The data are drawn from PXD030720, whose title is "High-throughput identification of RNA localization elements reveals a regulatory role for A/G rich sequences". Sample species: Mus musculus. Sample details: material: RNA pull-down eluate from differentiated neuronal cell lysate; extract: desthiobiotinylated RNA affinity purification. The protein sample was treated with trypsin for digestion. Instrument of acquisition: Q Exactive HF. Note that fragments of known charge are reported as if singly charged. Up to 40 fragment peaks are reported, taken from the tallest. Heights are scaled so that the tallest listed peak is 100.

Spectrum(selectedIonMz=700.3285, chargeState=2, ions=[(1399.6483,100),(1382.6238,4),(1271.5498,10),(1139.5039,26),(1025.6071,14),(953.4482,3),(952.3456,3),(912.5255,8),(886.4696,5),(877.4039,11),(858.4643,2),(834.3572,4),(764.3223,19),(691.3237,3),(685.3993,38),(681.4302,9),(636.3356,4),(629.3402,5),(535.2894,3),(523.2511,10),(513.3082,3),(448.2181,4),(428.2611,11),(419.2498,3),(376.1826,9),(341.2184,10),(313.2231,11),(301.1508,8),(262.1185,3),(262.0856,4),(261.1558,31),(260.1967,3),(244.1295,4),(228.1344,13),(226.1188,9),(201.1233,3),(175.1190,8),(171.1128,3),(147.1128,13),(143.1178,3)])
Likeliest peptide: KGDFSNDIFDNK
Assignment confidence: near certain
Mass error: +0.6 ppm
Organism: Mus musculus
Order not fixed by the main ion series: G2-D3, S5-D7
What each peak is: 147.11 [y1], 244.13 [y2-NH3], 261.16 [y2], 301.15 [b3], 376.18 [y3], 448.22 [b4], 523.25 [y4], 636.34 [y5], 691.32 [p-H2O++], 764.32 [b7], 877.40 [b8], 1139.50 [b10], 1271.55 [y11], 1399.65 [p]